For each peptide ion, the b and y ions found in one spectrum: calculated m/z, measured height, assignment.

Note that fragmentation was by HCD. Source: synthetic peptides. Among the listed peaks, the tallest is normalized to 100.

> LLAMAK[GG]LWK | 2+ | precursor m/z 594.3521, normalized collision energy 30
{147.113, 19} y1
{227.175, 41} b2
{298.213, 17} b3
{333.192, 9} y2
{446.276, 7} y3
{481.268, 7} y7++
{537.810, 7} y8++
{688.414, 13} y4
{759.451, 26} y5
{890.492, 32} y6
{961.529, 100} y7
{1074.613, 13} y8

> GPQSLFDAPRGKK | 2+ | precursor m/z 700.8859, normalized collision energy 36
{147.113, 8} y1
{155.081, 29} b2
{283.140, 25} b3
{370.172, 20} b4
{585.383, 22} y5
{656.420, 96} y6
{771.447, 46} y7
{918.516, 100} y8
{1031.600, 41} y9
{1118.632, 70} y10
{1246.690, 17} y11

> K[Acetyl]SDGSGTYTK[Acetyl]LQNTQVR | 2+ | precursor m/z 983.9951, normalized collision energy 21
{175.119, 25} y1
{503.294, 25} y4
{617.337, 84} y5
{745.395, 100} y6
{838.358, 18} b8
{855.426, 29} y15++
{858.479, 92} y7
{1028.585, 30} y8
{1109.511, 29} b10
{1129.632, 73} y9
{1222.595, 20} b11
{1292.696, 30} y10
{1350.654, 25} b12
{1450.765, 49} y12

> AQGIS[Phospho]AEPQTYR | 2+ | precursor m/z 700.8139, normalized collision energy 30
{175.119, 5} y1
{200.103, 32} b2
{257.124, 29} b3
{338.182, 6} y2
{370.208, 4} b4
{439.230, 8} y3
{567.289, 2} y4
{664.341, 100} y5
{793.384, 23} y6
{864.421, 15} y7
{1031.419, 20} y8
{1201.525, 10} y10